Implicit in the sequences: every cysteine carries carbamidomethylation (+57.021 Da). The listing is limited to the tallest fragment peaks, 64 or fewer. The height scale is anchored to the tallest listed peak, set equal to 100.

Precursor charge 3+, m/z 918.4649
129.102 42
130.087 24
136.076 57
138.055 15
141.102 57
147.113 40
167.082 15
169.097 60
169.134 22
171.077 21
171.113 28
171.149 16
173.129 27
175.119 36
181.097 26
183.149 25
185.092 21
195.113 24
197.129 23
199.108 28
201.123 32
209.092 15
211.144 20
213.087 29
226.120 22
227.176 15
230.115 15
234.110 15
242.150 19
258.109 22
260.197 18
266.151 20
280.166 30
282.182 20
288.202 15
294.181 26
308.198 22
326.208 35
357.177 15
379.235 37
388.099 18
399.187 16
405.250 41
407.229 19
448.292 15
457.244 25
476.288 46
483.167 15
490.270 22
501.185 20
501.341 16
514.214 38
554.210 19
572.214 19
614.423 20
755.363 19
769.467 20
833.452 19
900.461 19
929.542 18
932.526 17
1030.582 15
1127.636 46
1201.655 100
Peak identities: {"147.11": "y1 +K", "260.20": "y2 +L", "501.34": "y4 +QL", "614.42": "y5 +I", "1030.58": "y9", "1127.64": "y10 +P", "169.10": "b2 +AP", "266.15": "b3 +P", "476.29": "b5 +PL", "769.47": "b8 +PPV", "932.53": "b9 +Y", "129.10": "y1-H2O", "130.09": "y1-NH3", "141.10": "a2", "448.29": "a5", "294.18": "int(PPV)", "308.20": "int(PPL)", "357.18": "int(DIQ)", "399.19": "int(PTAE)", "405.25": "int(PPPL)", "457.24": "int(PPVY)", "514.21": "int(PTAED)", "136.08": "immonium Y"}
Proposed peptide: APPPLPPVYSM[Oxidation]ETETPTAEDIQLLK (prob. 99%)
PTMs: oxidation on M11
Elemental formula: C124H197N27O41S
Calculated mass: 2752.3881 Da
Explained intensity: 42%
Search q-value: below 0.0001

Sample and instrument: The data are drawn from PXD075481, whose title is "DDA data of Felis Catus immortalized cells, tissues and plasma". Organism of origin: Felis catus. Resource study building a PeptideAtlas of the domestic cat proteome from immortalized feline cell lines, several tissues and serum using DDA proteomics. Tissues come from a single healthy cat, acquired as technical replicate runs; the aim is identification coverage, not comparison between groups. Sample details: material: brain tissue; health: healthy. The protease used was trypsin. Which instrument and fragmentation? Q Exactive HF and HCD.